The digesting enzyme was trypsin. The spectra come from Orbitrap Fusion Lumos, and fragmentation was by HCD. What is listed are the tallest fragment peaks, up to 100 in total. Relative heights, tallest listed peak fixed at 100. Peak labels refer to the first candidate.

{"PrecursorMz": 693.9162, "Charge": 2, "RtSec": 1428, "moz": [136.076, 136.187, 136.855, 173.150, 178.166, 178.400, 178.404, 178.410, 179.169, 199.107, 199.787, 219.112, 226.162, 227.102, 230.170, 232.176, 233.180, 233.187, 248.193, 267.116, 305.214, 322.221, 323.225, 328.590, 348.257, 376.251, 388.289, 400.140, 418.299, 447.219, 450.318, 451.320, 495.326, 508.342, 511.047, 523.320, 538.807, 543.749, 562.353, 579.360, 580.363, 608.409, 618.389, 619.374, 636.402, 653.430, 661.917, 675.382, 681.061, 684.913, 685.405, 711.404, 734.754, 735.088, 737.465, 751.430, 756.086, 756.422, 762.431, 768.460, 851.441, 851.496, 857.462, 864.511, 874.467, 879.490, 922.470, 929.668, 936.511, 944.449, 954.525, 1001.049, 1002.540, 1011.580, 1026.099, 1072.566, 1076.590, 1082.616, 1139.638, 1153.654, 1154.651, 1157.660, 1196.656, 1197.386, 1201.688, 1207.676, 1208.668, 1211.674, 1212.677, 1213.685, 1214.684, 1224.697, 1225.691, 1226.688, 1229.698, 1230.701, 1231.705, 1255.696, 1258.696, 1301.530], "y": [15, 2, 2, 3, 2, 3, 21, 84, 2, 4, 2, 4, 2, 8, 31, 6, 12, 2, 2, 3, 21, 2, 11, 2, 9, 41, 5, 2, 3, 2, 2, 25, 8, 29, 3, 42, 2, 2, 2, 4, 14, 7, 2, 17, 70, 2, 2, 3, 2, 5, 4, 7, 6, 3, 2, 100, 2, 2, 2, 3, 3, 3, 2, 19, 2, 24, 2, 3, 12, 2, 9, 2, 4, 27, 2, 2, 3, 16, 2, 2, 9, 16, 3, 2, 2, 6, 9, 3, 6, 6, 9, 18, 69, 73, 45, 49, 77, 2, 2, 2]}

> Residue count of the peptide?
The peptide is 7 residues long.

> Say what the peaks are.
451.320 y1 +K[TMTpro], 508.342 y2 +G, 864.511 y5 +IDQ, 1011.580 y6 +F, 376.251 b1 +[TMTpro]-A, 523.320 b2 +F, 636.402 b3 +I, 751.430 b4 +D, 879.490 b5 +Q, 936.511 b6 +G, 619.374 y3-NH3, 618.389 b3-H2O, 348.257 a1, 495.326 a2, 608.409 a3, 851.496 a5, 684.913 precursor-H2O 2+, 685.405 precursor-NH3 2+, 305.214 whole tag

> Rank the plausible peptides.
[TMTpro]-AFIDQGK[TMTpro] (0.98)

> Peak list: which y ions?
y1, y2, y5 and y6.

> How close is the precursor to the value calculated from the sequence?
The theoretical value, m/z 693.9155, yields a relative error of +1.0 ppm.